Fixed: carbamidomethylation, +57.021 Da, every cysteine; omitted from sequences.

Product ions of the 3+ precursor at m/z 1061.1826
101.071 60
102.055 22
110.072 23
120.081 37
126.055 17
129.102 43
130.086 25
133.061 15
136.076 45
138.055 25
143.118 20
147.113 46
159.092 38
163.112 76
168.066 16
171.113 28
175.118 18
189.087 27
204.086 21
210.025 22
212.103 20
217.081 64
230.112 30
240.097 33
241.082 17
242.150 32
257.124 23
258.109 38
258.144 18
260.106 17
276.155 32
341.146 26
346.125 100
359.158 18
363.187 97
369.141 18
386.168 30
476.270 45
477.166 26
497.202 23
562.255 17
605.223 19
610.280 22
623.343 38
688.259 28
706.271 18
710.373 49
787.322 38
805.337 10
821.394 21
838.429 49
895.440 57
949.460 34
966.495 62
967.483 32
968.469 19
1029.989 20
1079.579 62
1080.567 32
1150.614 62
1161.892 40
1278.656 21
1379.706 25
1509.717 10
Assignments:
101.07	Q immonium
102.06	E immonium
120.08	F immonium
129.10	y1-H2O
130.09	y1-NH3
147.11	y1
189.09	a2
212.10	int QT-H2O
217.08	b2
230.11	int QT
240.10	int QE-H2O
242.15	int QL
257.12	int QQ
258.11	int QE
258.14	y2-H2O
260.11	int MQ
276.16	y2
341.15	int QET-H2O
346.13	b3
359.16	int QET
363.19	y3
386.17	int QQE
476.27	y4
477.17	b4
605.22	b5
623.34	y5
688.26	b6-H2O
706.27	b6
710.37	y6
787.32	b7-H2O
805.34	b7
821.39	y7-NH3
838.43	y7
949.46	y8-NH3
966.50	y8
1079.58	y9
1150.61	y10
1278.66	y11
1379.71	y12
Sequences that fit:
1. SEEMQTVQQEQLLQETQALQQSFLSEK as its M+1 isotope (prob. 0.80)
2. another sequence or form (prob. 0.20)
Observed mass: 3180.526 Da (M+1 peak)

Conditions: Organism: Homo sapiens. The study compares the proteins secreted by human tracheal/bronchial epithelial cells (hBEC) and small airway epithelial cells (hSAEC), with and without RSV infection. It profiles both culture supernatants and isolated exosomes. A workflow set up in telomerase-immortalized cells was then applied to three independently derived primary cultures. The digest was prepared with trypsin. Fragment ions were generated by HCD.